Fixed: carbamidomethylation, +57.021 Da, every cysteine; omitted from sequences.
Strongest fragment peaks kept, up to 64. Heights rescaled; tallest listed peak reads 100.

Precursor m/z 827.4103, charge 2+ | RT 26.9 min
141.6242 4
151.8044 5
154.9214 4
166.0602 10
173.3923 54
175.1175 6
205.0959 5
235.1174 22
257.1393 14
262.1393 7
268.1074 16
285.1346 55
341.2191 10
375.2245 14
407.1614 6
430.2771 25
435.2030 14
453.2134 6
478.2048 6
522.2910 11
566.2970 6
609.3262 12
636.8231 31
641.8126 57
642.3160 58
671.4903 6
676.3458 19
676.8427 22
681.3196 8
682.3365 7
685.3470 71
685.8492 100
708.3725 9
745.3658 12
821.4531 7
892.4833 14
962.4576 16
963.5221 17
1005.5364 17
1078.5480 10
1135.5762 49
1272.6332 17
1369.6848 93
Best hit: FHPHGDAAIYDALAR (confident)
Elemental formula: C75H108N22O21
Explained intensity: 63%
Protein match: DNA topoisomerase (ATP-hydrolyzing) (gyrA, A0A0D8FTI6)
Position in protein: 82-96
Species: Ferrimicrobium acidiphilum
Observed mass: 1652.806 Da
Order not shown by the fragments: F1-H2, Y10-D11, A12-A14
Matched peaks:
141.6242 4 n/a
151.8044 5 n/a
154.9214 4 n/a
166.0602 10 n/a
173.3923 54 n/a
175.1175 6 y1
205.0959 5 n/a
235.1174 22 internal HP
257.1393 14 a2
262.1393 7 n/a
268.1074 16 n/a
285.1346 55 b2
341.2191 10 n/a
375.2245 14 n/a
407.1614 6 n/a
430.2771 25 y4
435.2030 14 n/a
453.2134 6 n/a
478.2048 6 internal PHGDA
522.2910 11 n/a
566.2970 6 n/a
609.3262 12 n/a
636.8231 31 y12²⁺
641.8126 57 n/a
642.3160 58 n/a
671.4903 6 n/a
676.3458 19 y13-H2O²⁺
676.8427 22 y13-H2O²⁺ M+1
681.3196 8 n/a
682.3365 7 n/a
685.3470 71 y13²⁺
685.8492 100 y13²⁺ M+1
708.3725 9 y6
745.3658 12 y14-NH3²⁺
821.4531 7 y7
892.4833 14 y8
962.4576 16 n/a
963.5221 17 y9
1005.5364 17 n/a
1078.5480 10 y10
1135.5762 49 y11
1272.6332 17 y12
1369.6848 93 y13

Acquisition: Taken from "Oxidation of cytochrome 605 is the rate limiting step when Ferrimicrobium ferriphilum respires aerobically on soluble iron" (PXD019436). Source organism: Ferrimicrobium acidiphilum DSM 19497. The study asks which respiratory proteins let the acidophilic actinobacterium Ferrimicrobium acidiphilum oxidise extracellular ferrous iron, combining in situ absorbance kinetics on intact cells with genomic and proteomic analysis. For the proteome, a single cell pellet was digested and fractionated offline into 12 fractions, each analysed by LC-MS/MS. Sample details: run type: fraction series; strain: DSM 19497; material: cells; fraction: basic reverse phase fraction 10. Digestion protease: trypsin. Mass spectrometer: Orbitrap Fusion. Fragmentation method: HCD.